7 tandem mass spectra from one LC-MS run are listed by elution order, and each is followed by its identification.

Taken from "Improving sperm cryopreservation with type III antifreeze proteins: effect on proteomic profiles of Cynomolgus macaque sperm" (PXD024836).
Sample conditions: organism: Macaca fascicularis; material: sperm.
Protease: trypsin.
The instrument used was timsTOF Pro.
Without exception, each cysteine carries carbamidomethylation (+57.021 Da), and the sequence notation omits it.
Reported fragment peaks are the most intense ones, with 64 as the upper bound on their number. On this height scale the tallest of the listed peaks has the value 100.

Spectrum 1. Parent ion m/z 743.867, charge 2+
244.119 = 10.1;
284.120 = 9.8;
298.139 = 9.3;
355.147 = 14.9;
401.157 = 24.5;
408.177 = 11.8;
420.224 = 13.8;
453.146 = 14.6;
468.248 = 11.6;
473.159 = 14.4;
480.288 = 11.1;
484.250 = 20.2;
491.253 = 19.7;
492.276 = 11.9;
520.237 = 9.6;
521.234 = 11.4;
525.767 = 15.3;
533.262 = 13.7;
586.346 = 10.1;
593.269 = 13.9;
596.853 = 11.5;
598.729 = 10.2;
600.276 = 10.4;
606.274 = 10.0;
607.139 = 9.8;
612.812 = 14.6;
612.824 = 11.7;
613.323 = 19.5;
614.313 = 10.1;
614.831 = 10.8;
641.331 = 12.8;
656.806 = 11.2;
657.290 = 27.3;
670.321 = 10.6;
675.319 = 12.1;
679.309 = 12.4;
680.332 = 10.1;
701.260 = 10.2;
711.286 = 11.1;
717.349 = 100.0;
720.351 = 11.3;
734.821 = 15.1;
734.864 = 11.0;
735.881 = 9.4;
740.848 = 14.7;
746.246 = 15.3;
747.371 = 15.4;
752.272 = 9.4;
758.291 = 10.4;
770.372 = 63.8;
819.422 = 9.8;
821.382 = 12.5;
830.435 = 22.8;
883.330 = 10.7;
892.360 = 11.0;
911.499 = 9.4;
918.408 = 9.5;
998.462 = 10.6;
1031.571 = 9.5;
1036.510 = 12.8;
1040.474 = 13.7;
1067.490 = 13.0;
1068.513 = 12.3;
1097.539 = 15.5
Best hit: FDKEHIPEACLK 0.90
What each peak is:
244.119 = 10.1 <?>;
284.120 = 9.8 <?>;
298.139 = 9.3 <int PEA>;
355.147 = 14.9 <?>;
401.157 = 24.5 <?>;
408.177 = 11.8 <?>;
420.224 = 13.8 <y(3)>;
453.146 = 14.6 <?>;
468.248 = 11.6 <?>;
473.159 = 14.4 <?>;
480.288 = 11.1 <?>;
484.250 = 20.2 <y(8) 2+>;
491.253 = 19.7 <y(4)>;
492.276 = 11.9 <?>;
520.237 = 9.6 <b(4)>;
521.234 = 11.4 <?>;
525.767 = 15.3 <?>;
533.262 = 13.7 <?>;
586.346 = 10.1 <?>;
593.269 = 13.9 <?>;
596.853 = 11.5 <?>;
598.729 = 10.2 <?>;
600.276 = 10.4 <?>;
606.274 = 10.0 <?>;
607.139 = 9.8 <?>;
612.812 = 14.6 <?>;
612.824 = 11.7 <y(10) 2+>;
613.323 = 19.5 <?>;
614.313 = 10.1 <?>;
614.831 = 10.8 <?>;
641.331 = 12.8 <?>;
656.806 = 11.2 <?>;
657.290 = 27.3 <b(5)>;
670.321 = 10.6 <y(11) 2+>;
675.319 = 12.1 <?>;
679.309 = 12.4 <?>;
680.332 = 10.1 <?>;
701.260 = 10.2 <?>;
711.286 = 11.1 <?>;
717.349 = 100.0 <y(6)>;
720.351 = 11.3 <?>;
734.821 = 15.1 <?>;
734.864 = 11.0 <parent-H2O 2+>;
735.881 = 9.4 <?>;
740.848 = 14.7 <?>;
746.246 = 15.3 <?>;
747.371 = 15.4 <?>;
752.272 = 9.4 <?>;
758.291 = 10.4 <?>;
770.372 = 63.8 <b(6)>;
819.422 = 9.8 <?>;
821.382 = 12.5 <?>;
830.435 = 22.8 <y(7)>;
883.330 = 10.7 <?>;
892.360 = 11.0 <?>;
911.499 = 9.4 <?>;
918.408 = 9.5 <?>;
998.462 = 10.6 <?>;
1031.571 = 9.5 <?>;
1036.510 = 12.8 <?>;
1040.474 = 13.7 <?>;
1067.490 = 13.0 <b(9)>;
1068.513 = 12.3 <?>;
1097.539 = 15.5 <?>

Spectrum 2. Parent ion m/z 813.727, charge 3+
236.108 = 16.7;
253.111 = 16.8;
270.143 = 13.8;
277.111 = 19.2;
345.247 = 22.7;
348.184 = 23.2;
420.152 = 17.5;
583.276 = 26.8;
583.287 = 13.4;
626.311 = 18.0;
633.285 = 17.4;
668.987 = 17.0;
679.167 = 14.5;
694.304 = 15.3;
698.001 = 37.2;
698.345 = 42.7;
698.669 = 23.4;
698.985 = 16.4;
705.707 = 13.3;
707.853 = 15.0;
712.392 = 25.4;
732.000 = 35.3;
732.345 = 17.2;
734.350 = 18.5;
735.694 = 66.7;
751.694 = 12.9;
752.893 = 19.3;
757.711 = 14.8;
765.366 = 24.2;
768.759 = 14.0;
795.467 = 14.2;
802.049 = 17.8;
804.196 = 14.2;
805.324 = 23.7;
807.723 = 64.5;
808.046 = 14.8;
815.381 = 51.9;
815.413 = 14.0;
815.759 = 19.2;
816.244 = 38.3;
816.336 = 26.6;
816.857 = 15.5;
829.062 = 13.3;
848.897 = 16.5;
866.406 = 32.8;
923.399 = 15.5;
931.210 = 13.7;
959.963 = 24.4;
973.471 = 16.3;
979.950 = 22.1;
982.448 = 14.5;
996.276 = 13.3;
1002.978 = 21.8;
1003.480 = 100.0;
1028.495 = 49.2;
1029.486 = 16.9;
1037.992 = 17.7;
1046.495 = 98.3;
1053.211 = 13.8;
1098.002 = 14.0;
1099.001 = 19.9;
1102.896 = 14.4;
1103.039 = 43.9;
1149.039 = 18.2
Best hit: SFISSSVHQTSLHNSDTEHVVK 0.90
What each peak is:
236.108 = 16.7 <?>;
253.111 = 16.8 <?>;
270.143 = 13.8 <?>;
277.111 = 19.2 <?>;
345.247 = 22.7 <y(3)>;
348.184 = 23.2 <y(6)-NH3 2+>;
420.152 = 17.5 <?>;
583.276 = 26.8 <?>;
583.287 = 13.4 <y(10) 2+>;
626.311 = 18.0 <?>;
633.285 = 17.4 <?>;
668.987 = 17.0 <?>;
679.167 = 14.5 <?>;
694.304 = 15.3 <?>;
698.001 = 37.2 <y(19) 3+>;
698.345 = 42.7 <?>;
698.669 = 23.4 <?>;
698.985 = 16.4 <?>;
705.707 = 13.3 <?>;
707.853 = 15.0 <?>;
712.392 = 25.4 <y(6)>;
732.000 = 35.3 <?>;
732.345 = 17.2 <?>;
734.350 = 18.5 <?>;
735.694 = 66.7 <y(20) 3+>;
751.694 = 12.9 <?>;
752.893 = 19.3 <?>;
757.711 = 14.8 <?>;
765.366 = 24.2 <?>;
768.759 = 14.0 <?>;
795.467 = 14.2 <?>;
802.049 = 17.8 <?>;
804.196 = 14.2 <?>;
805.324 = 23.7 <?>;
807.723 = 64.5 <parent-H2O 3+>;
808.046 = 14.8 <parent-NH3 3+>;
815.381 = 51.9 <?>;
815.413 = 14.0 <?>;
815.759 = 19.2 <?>;
816.244 = 38.3 <?>;
816.336 = 26.6 <?>;
816.857 = 15.5 <?>;
829.062 = 13.3 <?>;
848.897 = 16.5 <?>;
866.406 = 32.8 <y(15) 2+>;
923.399 = 15.5 <?>;
931.210 = 13.7 <?>;
959.963 = 24.4 <?>;
973.471 = 16.3 <b(9)>;
979.950 = 22.1 <?>;
982.448 = 14.5 <?>;
996.276 = 13.3 <?>;
1002.978 = 21.8 <y(18) 2+>;
1003.480 = 100.0 <?>;
1028.495 = 49.2 <y(9)>;
1029.486 = 16.9 <?>;
1037.992 = 17.7 <y(19)-NH3 2+>;
1046.495 = 98.3 <y(19) 2+>;
1053.211 = 13.8 <?>;
1098.002 = 14.0 <?>;
1099.001 = 19.9 <?>;
1102.896 = 14.4 <?>;
1103.039 = 43.9 <y(20) 2+>;
1149.039 = 18.2 <?>

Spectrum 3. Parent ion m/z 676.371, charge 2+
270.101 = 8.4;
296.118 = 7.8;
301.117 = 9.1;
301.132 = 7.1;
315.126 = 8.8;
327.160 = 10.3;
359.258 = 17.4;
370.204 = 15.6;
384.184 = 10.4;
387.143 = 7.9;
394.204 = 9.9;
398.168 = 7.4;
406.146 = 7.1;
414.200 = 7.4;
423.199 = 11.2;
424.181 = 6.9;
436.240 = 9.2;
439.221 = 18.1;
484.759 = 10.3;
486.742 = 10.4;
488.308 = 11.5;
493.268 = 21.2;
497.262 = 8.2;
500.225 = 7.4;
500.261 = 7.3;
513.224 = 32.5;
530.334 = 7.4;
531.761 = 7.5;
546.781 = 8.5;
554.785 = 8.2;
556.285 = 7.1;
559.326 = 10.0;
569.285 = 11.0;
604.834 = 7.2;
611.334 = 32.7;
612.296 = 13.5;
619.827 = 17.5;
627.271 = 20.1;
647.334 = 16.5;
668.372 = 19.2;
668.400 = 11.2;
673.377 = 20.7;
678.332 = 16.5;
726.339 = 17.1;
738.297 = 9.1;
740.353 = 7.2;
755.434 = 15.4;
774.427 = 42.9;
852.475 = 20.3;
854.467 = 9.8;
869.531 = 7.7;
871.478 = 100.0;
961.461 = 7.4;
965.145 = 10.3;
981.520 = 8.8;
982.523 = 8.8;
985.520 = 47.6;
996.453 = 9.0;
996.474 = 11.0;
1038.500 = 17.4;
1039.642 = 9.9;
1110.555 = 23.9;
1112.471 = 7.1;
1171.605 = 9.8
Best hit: LKEEQIWHIR 0.90
What each peak is:
270.101 = 8.4 <?>;
296.118 = 7.8 <?>;
301.117 = 9.1 <?>;
301.132 = 7.1 <?>;
315.126 = 8.8 <?>;
327.160 = 10.3 <?>;
359.258 = 17.4 <?>;
370.204 = 15.6 <?>;
384.184 = 10.4 <?>;
387.143 = 7.9 <?>;
394.204 = 9.9 <?>;
398.168 = 7.4 <?>;
406.146 = 7.1 <?>;
414.200 = 7.4 <?>;
423.199 = 11.2 <?>;
424.181 = 6.9 <?>;
436.240 = 9.2 <?>;
439.221 = 18.1 <?>;
484.759 = 10.3 <?>;
486.742 = 10.4 <?>;
488.308 = 11.5 <?>;
493.268 = 21.2 <?>;
497.262 = 8.2 <?>;
500.225 = 7.4 <?>;
500.261 = 7.3 <b(4)>;
513.224 = 32.5 <?>;
530.334 = 7.4 <?>;
531.761 = 7.5 <?>;
546.781 = 8.5 <y(8)-H2O 2+>;
554.785 = 8.2 <?>;
556.285 = 7.1 <?>;
559.326 = 10.0 <?>;
569.285 = 11.0 <?>;
604.834 = 7.2 <?>;
611.334 = 32.7 <y(4)>;
612.296 = 13.5 <?>;
619.827 = 17.5 <y(9) 2+>;
627.271 = 20.1 <?>;
647.334 = 16.5 <?>;
668.372 = 19.2 <?>;
668.400 = 11.2 <?>;
673.377 = 20.7 <?>;
678.332 = 16.5 <?>;
726.339 = 17.1 <?>;
738.297 = 9.1 <?>;
740.353 = 7.2 <?>;
755.434 = 15.4 <?>;
774.427 = 42.9 <?>;
852.475 = 20.3 <y(6)>;
854.467 = 9.8 <?>;
869.531 = 7.7 <?>;
871.478 = 100.0 <?>;
961.461 = 7.4 <?>;
965.145 = 10.3 <?>;
981.520 = 8.8 <y(7)>;
982.523 = 8.8 <y(7) isotope>;
985.520 = 47.6 <?>;
996.453 = 9.0 <?>;
996.474 = 11.0 <?>;
1038.500 = 17.4 <?>;
1039.642 = 9.9 <?>;
1110.555 = 23.9 <y(8)>;
1112.471 = 7.1 <?>;
1171.605 = 9.8 <?>

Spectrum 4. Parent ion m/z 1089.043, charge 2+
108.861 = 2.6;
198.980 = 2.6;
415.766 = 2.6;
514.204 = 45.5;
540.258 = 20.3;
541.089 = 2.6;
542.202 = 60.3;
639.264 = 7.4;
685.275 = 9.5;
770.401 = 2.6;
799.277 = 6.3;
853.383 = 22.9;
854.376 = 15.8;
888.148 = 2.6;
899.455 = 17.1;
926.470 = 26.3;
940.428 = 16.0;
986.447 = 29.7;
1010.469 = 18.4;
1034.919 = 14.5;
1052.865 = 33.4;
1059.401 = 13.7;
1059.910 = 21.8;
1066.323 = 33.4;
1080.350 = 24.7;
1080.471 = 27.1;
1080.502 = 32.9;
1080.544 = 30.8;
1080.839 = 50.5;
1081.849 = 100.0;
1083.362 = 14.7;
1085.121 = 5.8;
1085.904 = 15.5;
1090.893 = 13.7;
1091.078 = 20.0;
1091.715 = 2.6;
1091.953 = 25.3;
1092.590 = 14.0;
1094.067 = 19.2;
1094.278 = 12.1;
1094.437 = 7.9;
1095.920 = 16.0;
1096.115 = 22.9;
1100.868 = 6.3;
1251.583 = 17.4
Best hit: MGSHEPTISPLTPVSVSPANR 0.90
What each peak is:
108.861 = 2.6 <?>;
198.980 = 2.6 <?>;
415.766 = 2.6 <?>;
514.204 = 45.5 <a(5)>;
540.258 = 20.3 <?>;
541.089 = 2.6 <?>;
542.202 = 60.3 <b(5)>;
639.264 = 7.4 <b(6)>;
685.275 = 9.5 <?>;
770.401 = 2.6 <?>;
799.277 = 6.3 <?>;
853.383 = 22.9 <b(8)>;
854.376 = 15.8 <?>;
888.148 = 2.6 <?>;
899.455 = 17.1 <?>;
926.470 = 26.3 <?>;
940.428 = 16.0 <b(9)>;
986.447 = 29.7 <?>;
1010.469 = 18.4 <?>;
1034.919 = 14.5 <?>;
1052.865 = 33.4 <?>;
1059.401 = 13.7 <?>;
1059.910 = 21.8 <?>;
1066.323 = 33.4 <?>;
1080.350 = 24.7 <?>;
1080.471 = 27.1 <?>;
1080.502 = 32.9 <?>;
1080.544 = 30.8 <parent-NH3 2+>;
1080.839 = 50.5 <?>;
1081.849 = 100.0 <?>;
1083.362 = 14.7 <?>;
1085.121 = 5.8 <?>;
1085.904 = 15.5 <?>;
1090.893 = 13.7 <?>;
1091.078 = 20.0 <?>;
1091.715 = 2.6 <?>;
1091.953 = 25.3 <?>;
1092.590 = 14.0 <?>;
1094.067 = 19.2 <?>;
1094.278 = 12.1 <?>;
1094.437 = 7.9 <?>;
1095.920 = 16.0 <?>;
1096.115 = 22.9 <?>;
1100.868 = 6.3 <?>;
1251.583 = 17.4 <b(12)>

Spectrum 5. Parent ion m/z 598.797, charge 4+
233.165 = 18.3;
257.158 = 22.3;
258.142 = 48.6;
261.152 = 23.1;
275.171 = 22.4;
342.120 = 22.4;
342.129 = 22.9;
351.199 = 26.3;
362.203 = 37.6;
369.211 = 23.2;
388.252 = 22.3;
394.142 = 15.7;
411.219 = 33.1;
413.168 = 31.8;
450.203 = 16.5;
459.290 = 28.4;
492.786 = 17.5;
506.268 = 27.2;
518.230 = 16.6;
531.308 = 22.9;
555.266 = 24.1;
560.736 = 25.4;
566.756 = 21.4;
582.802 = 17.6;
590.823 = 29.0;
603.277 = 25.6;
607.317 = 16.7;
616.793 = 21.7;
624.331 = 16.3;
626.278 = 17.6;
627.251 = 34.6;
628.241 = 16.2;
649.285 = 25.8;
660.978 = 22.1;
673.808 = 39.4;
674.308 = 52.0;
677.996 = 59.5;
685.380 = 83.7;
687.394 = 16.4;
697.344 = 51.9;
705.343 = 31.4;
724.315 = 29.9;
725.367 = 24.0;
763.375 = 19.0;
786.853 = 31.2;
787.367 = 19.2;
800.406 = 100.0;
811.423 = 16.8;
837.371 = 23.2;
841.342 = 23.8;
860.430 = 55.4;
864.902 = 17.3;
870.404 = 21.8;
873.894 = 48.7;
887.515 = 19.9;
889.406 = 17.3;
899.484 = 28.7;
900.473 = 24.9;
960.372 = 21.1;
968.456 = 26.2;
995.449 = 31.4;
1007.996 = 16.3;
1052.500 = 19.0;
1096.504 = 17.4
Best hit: FLTPGLTHTMEQHVDPEALQK 0.90
What each peak is:
233.165 = 18.3 <a(2)>;
257.158 = 22.3 <y(2)-H2O>;
258.142 = 48.6 <y(2)-NH3>;
261.152 = 23.1 <?>;
275.171 = 22.4 <y(2)>;
342.120 = 22.4 <?>;
342.129 = 22.9 <int DPE>;
351.199 = 26.3 <?>;
362.203 = 37.6 <b(3)>;
369.211 = 23.2 <int LTPG>;
388.252 = 22.3 <y(3)>;
394.142 = 15.7 <?>;
411.219 = 33.1 <int PEAL>;
413.168 = 31.8 <?>;
450.203 = 16.5 <?>;
459.290 = 28.4 <y(4)>;
492.786 = 17.5 <?>;
506.268 = 27.2 <int PGLTH>;
518.230 = 16.6 <?>;
531.308 = 22.9 <?>;
555.266 = 24.1 <?>;
560.736 = 25.4 <?>;
566.756 = 21.4 <?>;
582.802 = 17.6 <y(10) 2+>;
590.823 = 29.0 <?>;
603.277 = 25.6 <?>;
607.317 = 16.7 <int PGLTHT>;
616.793 = 21.7 <?>;
624.331 = 16.3 <?>;
626.278 = 17.6 <?>;
627.251 = 34.6 <?>;
628.241 = 16.2 <?>;
649.285 = 25.8 <?>;
660.978 = 22.1 <?>;
673.808 = 39.4 <?>;
674.308 = 52.0 <?>;
677.996 = 59.5 <?>;
685.380 = 83.7 <y(6)>;
687.394 = 16.4 <?>;
697.344 = 51.9 <?>;
705.343 = 31.4 <?>;
724.315 = 29.9 <?>;
725.367 = 24.0 <?>;
763.375 = 19.0 <y(13) 2+>;
786.853 = 31.2 <?>;
787.367 = 19.2 <?>;
800.406 = 100.0 <y(7)>;
811.423 = 16.8 <?>;
837.371 = 23.2 <?>;
841.342 = 23.8 <?>;
860.430 = 55.4 <?>;
864.902 = 17.3 <?>;
870.404 = 21.8 <?>;
873.894 = 48.7 <y(15)-NH3 2+>;
887.515 = 19.9 <?>;
889.406 = 17.3 <?>;
899.484 = 28.7 <y(8)>;
900.473 = 24.9 <?>;
960.372 = 21.1 <?>;
968.456 = 26.2 <?>;
995.449 = 31.4 <?>;
1007.996 = 16.3 <?>;
1052.500 = 19.0 <?>;
1096.504 = 17.4 <?>

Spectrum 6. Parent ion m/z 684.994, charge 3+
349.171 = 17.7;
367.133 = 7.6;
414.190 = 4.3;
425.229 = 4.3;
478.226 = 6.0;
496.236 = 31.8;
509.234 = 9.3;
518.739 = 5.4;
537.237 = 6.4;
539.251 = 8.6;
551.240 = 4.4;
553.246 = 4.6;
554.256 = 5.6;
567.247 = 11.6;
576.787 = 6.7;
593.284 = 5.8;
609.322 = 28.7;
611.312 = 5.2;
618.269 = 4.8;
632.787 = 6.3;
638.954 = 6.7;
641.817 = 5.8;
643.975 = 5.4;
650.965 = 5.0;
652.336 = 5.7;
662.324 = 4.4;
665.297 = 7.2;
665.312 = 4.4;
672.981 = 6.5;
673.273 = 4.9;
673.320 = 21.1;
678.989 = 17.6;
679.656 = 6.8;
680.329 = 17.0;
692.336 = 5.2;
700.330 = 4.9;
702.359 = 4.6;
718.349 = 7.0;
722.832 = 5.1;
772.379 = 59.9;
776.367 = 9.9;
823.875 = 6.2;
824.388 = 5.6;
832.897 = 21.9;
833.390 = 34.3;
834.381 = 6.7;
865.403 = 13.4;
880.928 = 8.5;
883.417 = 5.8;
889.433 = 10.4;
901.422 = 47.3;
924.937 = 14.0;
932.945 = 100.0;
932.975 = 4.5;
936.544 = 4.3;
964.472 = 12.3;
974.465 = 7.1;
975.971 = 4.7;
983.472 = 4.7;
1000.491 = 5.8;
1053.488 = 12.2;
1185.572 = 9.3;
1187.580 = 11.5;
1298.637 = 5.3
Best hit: STSLNDHLGQVEYIFSDK 0.99
What each peak is:
349.171 = 17.7 <y(3)>;
367.133 = 7.6 <int NDH>;
414.190 = 4.3 <?>;
425.229 = 4.3 <?>;
478.226 = 6.0 <y(4)-H2O>;
496.236 = 31.8 <y(4)>;
509.234 = 9.3 <?>;
518.739 = 5.4 <b(10)-NH3 2+>;
537.237 = 6.4 <?>;
539.251 = 8.6 <?>;
551.240 = 4.4 <?>;
553.246 = 4.6 <?>;
554.256 = 5.6 <?>;
567.247 = 11.6 <?>;
576.787 = 6.7 <b(11) 2+>;
593.284 = 5.8 <y(10) 2+>;
609.322 = 28.7 <y(5)>;
611.312 = 5.2 <?>;
618.269 = 4.8 <b(6)>;
632.787 = 6.3 <b(12)-NH3 2+>;
638.954 = 6.7 <?>;
641.817 = 5.8 <?>;
643.975 = 5.4 <?>;
650.965 = 5.0 <?>;
652.336 = 5.7 <?>;
662.324 = 4.4 <?>;
665.297 = 7.2 <?>;
665.312 = 4.4 <?>;
672.981 = 6.5 <?>;
673.273 = 4.9 <?>;
673.320 = 21.1 <?>;
678.989 = 17.6 <parent-H2O 3+>;
679.656 = 6.8 <?>;
680.329 = 17.0 <?>;
692.336 = 5.2 <?>;
700.330 = 4.9 <?>;
702.359 = 4.6 <?>;
718.349 = 7.0 <y(12) 2+>;
722.832 = 5.1 <b(13) 2+>;
772.379 = 59.9 <y(6)>;
776.367 = 9.9 <?>;
823.875 = 6.2 <y(14)-H2O 2+>;
824.388 = 5.6 <y(14)-NH3 2+>;
832.897 = 21.9 <y(14) 2+>;
833.390 = 34.3 <?>;
834.381 = 6.7 <?>;
865.403 = 13.4 <?>;
880.928 = 8.5 <y(15)-NH3 2+>;
883.417 = 5.8 <y(7)-H2O>;
889.433 = 10.4 <y(15) 2+>;
901.422 = 47.3 <y(7)>;
924.937 = 14.0 <?>;
932.945 = 100.0 <y(16) 2+>;
932.975 = 4.5 <?>;
936.544 = 4.3 <?>;
964.472 = 12.3 <?>;
974.465 = 7.1 <y(17)-H2O 2+>;
975.971 = 4.7 <?>;
983.472 = 4.7 <y(17) 2+>;
1000.491 = 5.8 <y(8)>;
1053.488 = 12.2 <b(10)>;
1185.572 = 9.3 <y(10)>;
1187.580 = 11.5 <?>;
1298.637 = 5.3 <y(11)>

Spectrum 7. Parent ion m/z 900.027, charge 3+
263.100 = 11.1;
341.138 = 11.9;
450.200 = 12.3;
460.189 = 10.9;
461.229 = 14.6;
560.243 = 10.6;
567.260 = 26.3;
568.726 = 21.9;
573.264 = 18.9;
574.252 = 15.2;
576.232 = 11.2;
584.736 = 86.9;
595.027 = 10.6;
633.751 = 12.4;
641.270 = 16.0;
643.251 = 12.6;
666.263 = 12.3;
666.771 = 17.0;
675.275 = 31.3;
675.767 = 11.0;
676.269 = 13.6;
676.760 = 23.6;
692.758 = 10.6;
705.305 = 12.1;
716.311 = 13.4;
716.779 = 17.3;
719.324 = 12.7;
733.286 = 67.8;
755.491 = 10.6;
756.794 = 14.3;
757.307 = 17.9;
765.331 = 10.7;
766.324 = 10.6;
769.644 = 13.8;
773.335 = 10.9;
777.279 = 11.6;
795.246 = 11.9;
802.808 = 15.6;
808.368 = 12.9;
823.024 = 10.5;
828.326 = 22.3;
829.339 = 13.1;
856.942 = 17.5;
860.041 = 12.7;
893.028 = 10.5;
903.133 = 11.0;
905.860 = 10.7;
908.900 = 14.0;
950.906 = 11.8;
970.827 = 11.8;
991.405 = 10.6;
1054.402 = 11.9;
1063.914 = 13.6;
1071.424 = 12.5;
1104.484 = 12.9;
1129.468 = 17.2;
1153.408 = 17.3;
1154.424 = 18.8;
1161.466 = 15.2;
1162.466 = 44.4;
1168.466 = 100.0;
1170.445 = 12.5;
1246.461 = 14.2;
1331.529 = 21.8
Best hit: DFNPVCGTDM[Oxidation]ITYPNECTLCM[Oxidation]K 0.90
What each peak is:
263.100 = 11.1 <b(2)>;
341.138 = 11.9 <?>;
450.200 = 12.3 <?>;
460.189 = 10.9 <?>;
461.229 = 14.6 <?>;
560.243 = 10.6 <?>;
567.260 = 26.3 <y(4)>;
568.726 = 21.9 <?>;
573.264 = 18.9 <b(5)>;
574.252 = 15.2 <?>;
576.232 = 11.2 <y(9)-NH3 2+>;
584.736 = 86.9 <y(9) 2+>;
595.027 = 10.6 <?>;
633.751 = 12.4 <?>;
641.270 = 16.0 <?>;
643.251 = 12.6 <?>;
666.263 = 12.3 <y(10) 2+>;
666.771 = 17.0 <?>;
675.275 = 31.3 <?>;
675.767 = 11.0 <?>;
676.269 = 13.6 <?>;
676.760 = 23.6 <?>;
692.758 = 10.6 <?>;
705.305 = 12.1 <?>;
716.311 = 13.4 <?>;
716.779 = 17.3 <y(11) 2+>;
719.324 = 12.7 <?>;
733.286 = 67.8 <b(6)>;
755.491 = 10.6 <?>;
756.794 = 14.3 <?>;
757.307 = 17.9 <?>;
765.331 = 10.7 <?>;
766.324 = 10.6 <?>;
769.644 = 13.8 <?>;
773.335 = 10.9 <y(12) 2+>;
777.279 = 11.6 <?>;
795.246 = 11.9 <?>;
802.808 = 15.6 <?>;
808.368 = 12.9 <?>;
823.024 = 10.5 <?>;
828.326 = 22.3 <y(6)>;
829.339 = 13.1 <?>;
856.942 = 17.5 <?>;
860.041 = 12.7 <?>;
893.028 = 10.5 <?>;
903.133 = 11.0 <?>;
905.860 = 10.7 <?>;
908.900 = 14.0 <?>;
950.906 = 11.8 <?>;
970.827 = 11.8 <?>;
991.405 = 10.6 <?>;
1054.402 = 11.9 <y(8)-NH3>;
1063.914 = 13.6 <?>;
1071.424 = 12.5 <y(8)>;
1104.484 = 12.9 <?>;
1129.468 = 17.2 <y(19)-CH4SO 2+>;
1153.408 = 17.3 <b(10)>;
1154.424 = 18.8 <?>;
1161.466 = 15.2 <y(19) 2+>;
1162.466 = 44.4 <?>;
1168.466 = 100.0 <y(9)>;
1170.445 = 12.5 <?>;
1246.461 = 14.2 <?>;
1331.529 = 21.8 <y(10)>